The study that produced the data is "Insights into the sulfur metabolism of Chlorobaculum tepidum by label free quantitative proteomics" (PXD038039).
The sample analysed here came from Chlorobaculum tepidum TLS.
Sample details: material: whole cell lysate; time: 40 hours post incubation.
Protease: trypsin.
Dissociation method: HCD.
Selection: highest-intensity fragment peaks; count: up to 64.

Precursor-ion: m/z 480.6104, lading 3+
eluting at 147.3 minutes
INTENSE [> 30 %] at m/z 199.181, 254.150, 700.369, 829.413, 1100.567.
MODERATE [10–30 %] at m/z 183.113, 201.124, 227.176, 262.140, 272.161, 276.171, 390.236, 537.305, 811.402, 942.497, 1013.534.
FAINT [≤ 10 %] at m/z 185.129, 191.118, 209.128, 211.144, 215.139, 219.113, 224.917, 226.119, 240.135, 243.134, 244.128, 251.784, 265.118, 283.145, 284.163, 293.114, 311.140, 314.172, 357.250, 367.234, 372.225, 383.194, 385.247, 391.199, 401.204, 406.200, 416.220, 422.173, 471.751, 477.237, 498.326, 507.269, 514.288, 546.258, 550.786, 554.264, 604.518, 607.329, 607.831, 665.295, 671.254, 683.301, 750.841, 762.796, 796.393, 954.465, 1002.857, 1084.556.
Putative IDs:
1. IILSALEYFKDK (99%)
Chemical formula: C69H110N14O19
Mass error: +1.5 ppm
Bond coverage: 9 of 11
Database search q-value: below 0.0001
Protein match: 30S ribosomal protein S1 (rpsA, Q8KFN4)
Position in protein: 506-517
Precursor neutral mass: 1438.809 Da
Assignments:
183.11: internal LS-H2O
185.13: internal AL
199.18: a_2
201.12: internal LS
215.14: internal LE-CO
227.18: b_2
243.13: internal LE
244.13: y_2-H2O
254.15: internal LSA-H2O
262.14: y_2
265.12: internal EY-CO
272.16: internal LSA
276.17: internal FK
283.15: internal YF-CO
293.11: internal EY
311.14: internal YF
314.17: internal ALE
372.23: y_3-H2O
385.25: internal ILSA
390.24: y_3
391.20: internal FKD
401.20: internal SALE
406.20: y_6-H2O++
471.75: y_7++
477.24: internal ALEY
498.33: b_5
507.27: y_8++
537.31: y_4
550.79: y_9++
554.26: internal YFKD
607.33: y_10++
607.83: y_10++ iso1
700.37: y_5
811.40: y_6-H2O
829.41: y_6
942.50: y_7
1013.53: y_8
1100.57: y_9